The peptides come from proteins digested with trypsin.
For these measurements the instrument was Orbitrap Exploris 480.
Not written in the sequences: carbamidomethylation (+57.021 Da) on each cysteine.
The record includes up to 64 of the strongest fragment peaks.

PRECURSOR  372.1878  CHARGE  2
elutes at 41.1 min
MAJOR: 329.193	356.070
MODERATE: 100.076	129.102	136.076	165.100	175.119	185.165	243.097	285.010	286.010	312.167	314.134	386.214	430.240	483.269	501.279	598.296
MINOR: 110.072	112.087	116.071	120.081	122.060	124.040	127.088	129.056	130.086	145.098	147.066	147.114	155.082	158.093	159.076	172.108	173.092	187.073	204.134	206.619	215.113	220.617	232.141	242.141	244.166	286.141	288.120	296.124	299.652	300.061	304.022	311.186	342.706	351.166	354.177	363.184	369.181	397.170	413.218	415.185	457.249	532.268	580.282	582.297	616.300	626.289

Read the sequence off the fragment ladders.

Precursor record: m/z 372.1878 | charge 2+ | neutral mass 742.361 Da.

y ladder, read from the C-terminal end, beginning with water plus a proton (19.018):
y1 175.119: +156.101 = R
y2 232.141: +57.022 = G
y3 329.193: +97.052 = P
y4 430.240: +101.047 = T
y5 501.279: +71.039 = A
y6 616.300: +115.021 = D
Whole peptide (MH+) minus the last y ion: 127.07 = V with the terminal +27.99

From a start of one proton (1.007), the b ions read from the N-terminal end:
b2 243.097: +242.090 = a gap that fits N + Q (order open)
b3 314.134: +71.037 = A
b4 415.185: +101.051 = T
Remainder from the last b ion to MH+ minus water: 310.17 = unidentified residues

For the matched peptide, (+27.99)-VDATPGR, the calculated mass is 742.361 Da.

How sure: probable
Fragment annotation: y3 329.193 | y4 430.240 | b2 243.097 | y5 501.279 | y1 175.119 | y5-H2O 483.269 | a1 100.076 | b3 314.134 | y3-NH3 312.167 | y6-H2O 598.296 | a3 286.141 | prec-H2O(2+) 363.184 | y4-H2O(2+) 206.619 | internal AT 173.092 | y2 232.141 | internal DA-CO 159.076 | y6-H2O(2+) 299.652 | internal PG 155.082 | y6 616.300 | Imm-R-NH3 112.087 | y1-NH3 158.093 | internal AT-CO 145.098 | y4-NH3 413.218 | internal DA 187.073 | internal PG-CO 127.088 | b4 415.185 | internal DAT 288.120 | b4-H2O 397.170 | y5-H2O(2+) 242.141 | b3-H2O 296.124 | y2-NH3 215.113